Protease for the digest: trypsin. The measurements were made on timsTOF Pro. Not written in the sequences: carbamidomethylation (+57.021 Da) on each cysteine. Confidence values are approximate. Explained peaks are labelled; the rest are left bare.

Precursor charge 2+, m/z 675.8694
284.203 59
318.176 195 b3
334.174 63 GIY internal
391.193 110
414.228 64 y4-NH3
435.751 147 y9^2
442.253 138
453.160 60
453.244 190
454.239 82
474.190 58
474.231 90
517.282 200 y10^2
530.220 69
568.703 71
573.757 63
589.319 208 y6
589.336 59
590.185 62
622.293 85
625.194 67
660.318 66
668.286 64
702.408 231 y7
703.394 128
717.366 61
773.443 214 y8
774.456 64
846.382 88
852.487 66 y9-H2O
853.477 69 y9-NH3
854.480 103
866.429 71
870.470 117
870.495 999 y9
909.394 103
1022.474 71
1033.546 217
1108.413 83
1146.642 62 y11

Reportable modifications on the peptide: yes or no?
None to report.

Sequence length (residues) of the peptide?
A total of 13 residues.

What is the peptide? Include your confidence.
FGIYPALASLNGK (prob. 99%)

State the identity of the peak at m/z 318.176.
You are looking at b3 at m/z 318.176, which corresponds to the first 3 residues (FGI), charge 1+.

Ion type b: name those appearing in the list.
b3.

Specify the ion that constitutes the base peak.
Peak at m/z 870.495, assigned y9: the last 9 residues (PALASLNGK), charge 1+.